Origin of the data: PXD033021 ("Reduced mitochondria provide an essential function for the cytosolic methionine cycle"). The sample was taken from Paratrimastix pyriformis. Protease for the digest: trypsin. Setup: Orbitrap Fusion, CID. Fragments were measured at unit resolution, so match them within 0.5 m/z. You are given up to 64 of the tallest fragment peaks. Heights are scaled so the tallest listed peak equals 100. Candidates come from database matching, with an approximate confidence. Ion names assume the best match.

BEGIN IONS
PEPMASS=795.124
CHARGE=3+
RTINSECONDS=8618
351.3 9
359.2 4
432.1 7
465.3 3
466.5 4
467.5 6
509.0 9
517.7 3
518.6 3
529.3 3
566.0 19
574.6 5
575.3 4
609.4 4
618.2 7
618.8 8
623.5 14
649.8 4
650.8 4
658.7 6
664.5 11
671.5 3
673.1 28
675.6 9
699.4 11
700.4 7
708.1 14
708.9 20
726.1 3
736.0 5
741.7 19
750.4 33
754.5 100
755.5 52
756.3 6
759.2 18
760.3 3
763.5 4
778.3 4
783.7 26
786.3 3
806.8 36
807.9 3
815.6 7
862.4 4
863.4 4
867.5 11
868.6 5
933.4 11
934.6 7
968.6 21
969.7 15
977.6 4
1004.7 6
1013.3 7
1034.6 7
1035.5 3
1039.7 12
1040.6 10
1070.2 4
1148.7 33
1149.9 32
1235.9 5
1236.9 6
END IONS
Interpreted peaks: 359.2 y3, 529.3 y5, 754.5 y7, 867.5 y8, 968.6 y9, 1039.7 y10, 1235.9 y12, 618.8 y12^2, 675.6 y13^2, 726.1 y14^2, 699.4 b4, 862.4 b5, 933.4 b6, 1034.6 b7, 1148.7 b8, 623.5 b9^2, 673.1 b10^2, 759.2 b12^2, 815.6 b13^2, 977.6 b16^2, 750.4 b12-18^2, 806.8 b13-18^2, 755.5 y7 iso1, 868.6 y8 iso1, 969.7 y9 iso1, 1035.5 b7 iso1, 1040.6 y10 iso1
Candidate: (tmt)-LIDQYATNPVATLPQVALAR
How sure: 0.99
Elemental formula: C105[13C]4H180N27[15N]O31
Bond coverage: 13 of 19
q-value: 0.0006
Protein: Cleavage and polyadenylation specificity factor CPSF30 (PAPYR_2349, A0ABQ8UQ62)
Protein positions: 129-148
Taxon: Paratrimastix pyriformis
Precursor neutral mass: 2382.350 Da
Residues whose order the peaks leave open: L1-Q4, P14-Q15, L18-R20